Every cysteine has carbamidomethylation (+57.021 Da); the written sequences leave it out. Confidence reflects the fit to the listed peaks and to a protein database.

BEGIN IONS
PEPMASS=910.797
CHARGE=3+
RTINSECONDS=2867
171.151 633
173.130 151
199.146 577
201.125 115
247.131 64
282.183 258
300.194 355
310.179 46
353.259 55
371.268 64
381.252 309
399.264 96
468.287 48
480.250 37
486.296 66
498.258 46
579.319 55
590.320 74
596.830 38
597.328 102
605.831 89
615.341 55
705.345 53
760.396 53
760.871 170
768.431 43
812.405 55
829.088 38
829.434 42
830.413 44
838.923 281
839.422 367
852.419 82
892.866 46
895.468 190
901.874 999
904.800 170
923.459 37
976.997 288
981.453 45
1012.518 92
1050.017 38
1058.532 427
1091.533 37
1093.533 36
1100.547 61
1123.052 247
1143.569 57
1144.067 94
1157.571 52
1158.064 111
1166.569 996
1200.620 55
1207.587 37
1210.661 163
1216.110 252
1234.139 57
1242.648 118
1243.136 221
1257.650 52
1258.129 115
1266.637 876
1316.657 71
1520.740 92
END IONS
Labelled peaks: y2+ +LD 247.131; y5+ +KNT 590.320; y6+ +D 705.345; y7+ +F 852.419; y8+ +E 981.453; y13+ 1520.740; y13++ 760.871; y14++ +R 838.923; y15++ +L 895.468; y16++ +Y 976.997; y17++ +Y 1058.532; y18++ +E 1123.052; y19++ +S 1166.569; y20++ +V 1216.110; y21++ +T 1266.637; b2+ +VV 199.146; b3+ +T 300.194; b4+ +V 399.264; b5+ +S 486.296; b6+ +E 615.341; b10+ 1210.661; b10++ 605.831; b21++ 1242.648; y14-NH3++ 830.413; y17-NH3++ 1050.017; y19-H2O++ 1157.571; y19-NH3++ 1158.064; y20-NH3++ 1207.587; b3-H2O+ 282.183; b4-H2O+ 381.252; b5-H2O+ 468.287; b6-H2O+ 597.328; b7-H2O+ 760.396; b8-H2O+ 923.459; b10-H2O++ 596.830; a2+ 171.151; a4+ 371.268; parent-H2O+++ 904.800; int. VT-CO 173.130; int. VT 201.125; y14++ isotope 839.422
Top hit: VVTVSEYYLRPVSQQEFDKNTLD [high, 99%]
Modifications: none; Chemical formula: C122H188N30O41; Backbone bonds with an ion: 14 of 22; Protein's organism: Homo sapiens; Stretches of unproven order: P11-Q15, K19-T21, L22-D23

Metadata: The material is from Homo sapiens. Fragmentation method: HCD.